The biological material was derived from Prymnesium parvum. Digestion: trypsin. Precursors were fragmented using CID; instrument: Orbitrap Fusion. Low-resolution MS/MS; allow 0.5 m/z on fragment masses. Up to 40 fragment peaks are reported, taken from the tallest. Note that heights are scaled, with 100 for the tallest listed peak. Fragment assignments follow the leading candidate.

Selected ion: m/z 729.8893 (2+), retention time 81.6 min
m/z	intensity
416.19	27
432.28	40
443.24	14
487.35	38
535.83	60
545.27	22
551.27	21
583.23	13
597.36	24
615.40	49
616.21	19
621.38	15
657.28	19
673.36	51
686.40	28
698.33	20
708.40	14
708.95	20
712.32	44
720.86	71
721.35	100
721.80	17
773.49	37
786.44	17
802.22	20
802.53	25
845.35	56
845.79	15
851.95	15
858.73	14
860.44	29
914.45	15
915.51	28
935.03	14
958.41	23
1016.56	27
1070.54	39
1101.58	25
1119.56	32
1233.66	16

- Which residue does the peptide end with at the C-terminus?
  Arginine (R).

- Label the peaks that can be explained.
  y3 +QER at 432.28, y4 +L at 545.27, y5 +Q at 673.36, y6 +E at 802.53, y7 +L at 915.51, y8 +T at 1016.56, b4 at 443.24, b6 +TL at 657.28, b7 +E at 786.44, b8 +Q at 914.45, precursor-H2O++ at 721.35

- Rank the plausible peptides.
  1) ISELTLEQLQER, probability 0.99

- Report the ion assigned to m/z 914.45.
  For m/z 914.45, the assignment is b8: the first 8 residues (ISELTLEQ), charge 1+.